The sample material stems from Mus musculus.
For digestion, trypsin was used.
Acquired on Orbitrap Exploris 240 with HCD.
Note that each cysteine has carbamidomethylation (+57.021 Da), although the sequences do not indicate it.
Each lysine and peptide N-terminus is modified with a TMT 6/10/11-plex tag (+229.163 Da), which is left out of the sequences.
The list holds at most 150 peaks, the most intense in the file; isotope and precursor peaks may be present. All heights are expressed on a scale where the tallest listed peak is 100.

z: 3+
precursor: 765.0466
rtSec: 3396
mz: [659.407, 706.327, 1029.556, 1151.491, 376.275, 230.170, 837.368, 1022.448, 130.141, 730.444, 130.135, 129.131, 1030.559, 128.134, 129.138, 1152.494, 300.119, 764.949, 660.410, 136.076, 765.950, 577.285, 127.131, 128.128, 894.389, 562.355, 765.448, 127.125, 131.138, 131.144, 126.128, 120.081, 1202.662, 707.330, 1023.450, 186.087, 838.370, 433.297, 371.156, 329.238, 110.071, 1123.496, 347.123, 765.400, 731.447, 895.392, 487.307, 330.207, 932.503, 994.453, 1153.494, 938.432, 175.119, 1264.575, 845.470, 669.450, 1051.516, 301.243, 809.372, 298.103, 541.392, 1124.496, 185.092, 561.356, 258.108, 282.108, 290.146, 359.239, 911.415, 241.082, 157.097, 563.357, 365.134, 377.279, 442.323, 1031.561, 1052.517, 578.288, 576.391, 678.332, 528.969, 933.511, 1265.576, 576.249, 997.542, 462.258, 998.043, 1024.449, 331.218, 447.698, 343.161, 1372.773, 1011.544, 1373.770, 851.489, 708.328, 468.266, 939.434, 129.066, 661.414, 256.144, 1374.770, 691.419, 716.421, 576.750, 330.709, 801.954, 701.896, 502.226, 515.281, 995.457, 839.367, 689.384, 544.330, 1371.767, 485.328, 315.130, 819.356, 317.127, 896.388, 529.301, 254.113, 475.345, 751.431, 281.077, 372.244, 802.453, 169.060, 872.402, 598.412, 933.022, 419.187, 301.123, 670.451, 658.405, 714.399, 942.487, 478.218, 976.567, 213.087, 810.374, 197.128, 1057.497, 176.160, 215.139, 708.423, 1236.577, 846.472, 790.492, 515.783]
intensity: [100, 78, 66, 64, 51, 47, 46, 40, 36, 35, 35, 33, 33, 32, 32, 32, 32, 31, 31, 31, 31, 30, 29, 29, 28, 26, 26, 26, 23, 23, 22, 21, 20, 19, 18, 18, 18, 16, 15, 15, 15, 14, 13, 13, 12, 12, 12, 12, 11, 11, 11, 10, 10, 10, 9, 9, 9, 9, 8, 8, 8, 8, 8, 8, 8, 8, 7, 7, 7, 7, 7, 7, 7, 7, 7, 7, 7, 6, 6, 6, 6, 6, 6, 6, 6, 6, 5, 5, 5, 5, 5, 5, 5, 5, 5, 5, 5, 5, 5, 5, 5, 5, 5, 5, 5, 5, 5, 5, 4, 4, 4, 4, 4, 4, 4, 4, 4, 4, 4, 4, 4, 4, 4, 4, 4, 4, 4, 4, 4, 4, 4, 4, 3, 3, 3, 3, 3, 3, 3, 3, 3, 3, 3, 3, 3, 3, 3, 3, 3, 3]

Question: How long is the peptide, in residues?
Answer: Residues: 16.

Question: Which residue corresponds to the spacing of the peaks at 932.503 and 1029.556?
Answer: Delta = 97.053; match: proline (P) (residue mass 97.053).

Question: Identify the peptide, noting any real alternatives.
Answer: TMDEMGQEIPSDAPWK - 0.99

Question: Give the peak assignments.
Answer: reporter ion = 126.128, reporter ion = 127.125, reporter ion = 127.131, reporter ion = 128.128, reporter ion = 128.134, reporter ion = 129.131, reporter ion = 129.138, reporter ion = 130.135, reporter ion = 130.141, reporter ion = 131.138, reporter ion = 131.144, int. PS-CO = 157.097, int. PS = 185.092, int. GQ = 186.087, cleaved tag = 230.170, int. QE = 258.108, int. PSD-H2O = 282.108, int. PSD = 300.119, int. PSD isotope = 301.123, int. GQE = 315.130, int. MGQ = 317.127, y3++ = 330.207, y3++ isotope = 330.709, b1 = 331.218, int. PSDA = 371.156, y1 = 376.275, y1 isotope = 377.279, b2 = 462.258, y7++ = 515.281, y7++ isotope = 515.783, y2 = 562.355, y2 isotope = 563.357, b3 = 577.285, b3 isotope = 578.288, y3 = 659.407, y3 isotope = 660.410, y3 2nd isotope = 661.414, a4 = 678.332, b4 = 706.327, b4 isotope = 707.330, b4 2nd isotope = 708.328, y4 = 730.444, y4 isotope = 731.447, a5 = 809.372, a5 isotope = 810.374, b5-H2O = 819.356, b5 = 837.368, b5 isotope = 838.370, b5 2nd isotope = 839.367, y5 = 845.470, y5 isotope = 846.472, b6 = 894.389, b6 isotope = 895.392, b6 2nd isotope = 896.388, y6 = 932.503, y6 isotope = 933.511, a7 = 994.453, a7 isotope = 995.457, y7-H2O = 1011.544, b7 = 1022.448, b7 isotope = 1023.450, b7 2nd isotope = 1024.449, y7 = 1029.556, y7 isotope = 1030.559, y7 2nd isotope = 1031.561, a8 = 1123.496, a8 isotope = 1124.496, b8 = 1151.491, b8 isotope = 1152.494, b8 2nd isotope = 1153.494, a9 = 1236.577, b9 = 1264.575, b9 isotope = 1265.576

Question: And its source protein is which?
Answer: Amine oxidase [flavin-containing] B (Maob, Q8BW75), residues 121 to 136.